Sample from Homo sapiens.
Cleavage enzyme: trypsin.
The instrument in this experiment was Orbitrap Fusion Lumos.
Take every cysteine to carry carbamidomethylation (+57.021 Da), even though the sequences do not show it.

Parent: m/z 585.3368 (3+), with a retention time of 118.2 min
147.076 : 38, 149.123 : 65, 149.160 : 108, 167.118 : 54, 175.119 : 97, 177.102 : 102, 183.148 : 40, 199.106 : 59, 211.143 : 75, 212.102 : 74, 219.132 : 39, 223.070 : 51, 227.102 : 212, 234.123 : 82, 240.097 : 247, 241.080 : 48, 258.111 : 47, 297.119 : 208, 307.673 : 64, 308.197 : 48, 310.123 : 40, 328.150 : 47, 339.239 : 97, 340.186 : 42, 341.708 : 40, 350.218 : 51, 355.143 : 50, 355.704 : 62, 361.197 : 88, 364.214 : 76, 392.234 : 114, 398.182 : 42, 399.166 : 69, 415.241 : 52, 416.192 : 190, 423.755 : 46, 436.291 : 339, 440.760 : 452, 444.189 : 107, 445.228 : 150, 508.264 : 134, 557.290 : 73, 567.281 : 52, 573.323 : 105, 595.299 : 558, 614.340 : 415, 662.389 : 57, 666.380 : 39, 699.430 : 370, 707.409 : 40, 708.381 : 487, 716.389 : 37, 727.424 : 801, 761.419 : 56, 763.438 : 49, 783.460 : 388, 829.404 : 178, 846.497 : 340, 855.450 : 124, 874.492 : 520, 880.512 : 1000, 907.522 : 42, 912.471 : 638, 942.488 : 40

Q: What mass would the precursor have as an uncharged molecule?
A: First m/z − 1.00728, then × 3: 1752.989 Da.

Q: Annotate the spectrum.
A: y8 (880.512), b6 (727.424), b7 (874.492), y8++ (440.760), b5 (614.340), y7 (783.460), a6 (699.430), a7 (846.497), int PPLK (436.291), int PE (227.102), y4 (445.228), y7++ (392.234), y5 (573.323), int PLK (339.239), b6++ (364.214), int PL (211.143), int PN (212.102), b5++ (307.673), b6-NH3++ (355.704), int PE-CO (199.106), int PPLKPE (662.389), int PPL (308.197), int PET (328.150), int PL-CO (183.148), y2 (219.132), int PLKPET (666.380)

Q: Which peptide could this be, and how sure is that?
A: {"VRFPNLFPPLKPETV": "99%"}